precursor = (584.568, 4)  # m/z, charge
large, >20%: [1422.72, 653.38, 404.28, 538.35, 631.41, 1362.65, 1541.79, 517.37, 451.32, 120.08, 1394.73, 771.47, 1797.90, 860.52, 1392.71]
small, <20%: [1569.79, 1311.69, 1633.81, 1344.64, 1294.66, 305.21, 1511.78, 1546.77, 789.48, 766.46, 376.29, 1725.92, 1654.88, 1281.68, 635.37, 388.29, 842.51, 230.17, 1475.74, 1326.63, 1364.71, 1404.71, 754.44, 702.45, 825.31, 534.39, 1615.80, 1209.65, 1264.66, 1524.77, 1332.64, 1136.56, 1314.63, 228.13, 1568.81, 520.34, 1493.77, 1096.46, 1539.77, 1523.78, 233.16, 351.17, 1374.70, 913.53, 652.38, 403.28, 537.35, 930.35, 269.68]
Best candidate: (tmtpro)-VLNASAIPEGQFIDSK(tmtpro) with a calcium ion in place of two protons (+37.947 Da) (unlocalised)
Confidence in the match: fairly high
Observed mass: 2334.243 Da
Peaks accounted for:
mz,ion
451.32,y1 +K(tmtpro)
538.35,y2 +S
269.68,y2++
653.38,y3 +D
766.46,y4 +I
913.53,y5 +F
1362.65,y9
1475.74,y10 +I
1546.77,y11 +A
1633.81,y12 +S
404.28,b1 +(tmtpro)-V
517.37,b2 +L
631.41,b3 +N
702.45,b4 +A
789.48,b5 +S
860.52,b6 +A
1294.66,b10
1422.72,b11 +Q
1569.79,b12 +F
1797.90,b14 +ID
520.34,y2-H2O
635.37,y3-H2O
1344.64,y9-H2O
1615.80,y12-H2O
771.47,b5-H2O
842.51,b6-H2O
1404.71,b11-H2O
376.29,a1
1394.73,a11
1541.79,a12
228.13,int(LN)
120.08,imm F
305.21,cleaved tag

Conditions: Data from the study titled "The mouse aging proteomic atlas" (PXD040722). The sample comes from Mus musculus. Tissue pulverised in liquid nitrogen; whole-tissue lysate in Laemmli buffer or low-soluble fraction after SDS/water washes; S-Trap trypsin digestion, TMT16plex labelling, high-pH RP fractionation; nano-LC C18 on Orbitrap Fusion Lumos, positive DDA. Conditions of this sample: strain: C57BL/6J; genotype: wild type; mixed in run: ages 6, 15, 24 and 30 months. Enzymatic digestion was performed using trypsin. MS used: Orbitrap Fusion Lumos.